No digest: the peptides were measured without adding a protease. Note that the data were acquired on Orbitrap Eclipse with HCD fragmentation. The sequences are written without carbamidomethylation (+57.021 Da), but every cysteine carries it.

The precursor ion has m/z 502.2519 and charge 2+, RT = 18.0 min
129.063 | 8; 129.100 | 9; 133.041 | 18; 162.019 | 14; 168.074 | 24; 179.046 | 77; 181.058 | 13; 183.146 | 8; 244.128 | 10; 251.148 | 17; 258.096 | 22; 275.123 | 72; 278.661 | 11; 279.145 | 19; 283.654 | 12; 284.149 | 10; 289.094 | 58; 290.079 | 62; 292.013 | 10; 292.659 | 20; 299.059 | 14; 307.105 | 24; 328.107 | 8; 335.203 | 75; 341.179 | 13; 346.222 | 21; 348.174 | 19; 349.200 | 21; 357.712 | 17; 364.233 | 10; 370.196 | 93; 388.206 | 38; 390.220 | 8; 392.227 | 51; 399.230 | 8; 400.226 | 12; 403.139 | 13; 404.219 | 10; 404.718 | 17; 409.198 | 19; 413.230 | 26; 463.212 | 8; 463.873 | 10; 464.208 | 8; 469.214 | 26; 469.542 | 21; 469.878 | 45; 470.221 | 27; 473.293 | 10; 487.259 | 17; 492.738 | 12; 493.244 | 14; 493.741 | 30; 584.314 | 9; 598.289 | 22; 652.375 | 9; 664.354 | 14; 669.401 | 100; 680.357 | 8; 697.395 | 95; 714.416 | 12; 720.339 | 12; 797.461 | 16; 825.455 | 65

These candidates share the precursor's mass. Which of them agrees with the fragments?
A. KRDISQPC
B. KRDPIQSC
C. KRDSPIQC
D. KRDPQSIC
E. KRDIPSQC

KRDSPIQC, option C.

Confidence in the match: 98%
Ion assignments: 669.401 = a6; 697.395 = b6; 179.046 = y1; 825.455 = b7; 290.079 = y2-17; 289.094 = y2-18; 493.741 = precursor-17^2+; 413.230 = b7^2+; 307.105 = y2; 349.200 = b6^2+; 292.659 = b5^2+; 133.041 = imm(C(cam)); 404.718 = b7-17^2+; 487.259 = b4; 797.461 = a7; 493.244 = precursor-18^2+; 400.226 = b3; 283.654 = b5-18^2+; 284.149 = b5-17^2+; 584.314 = b5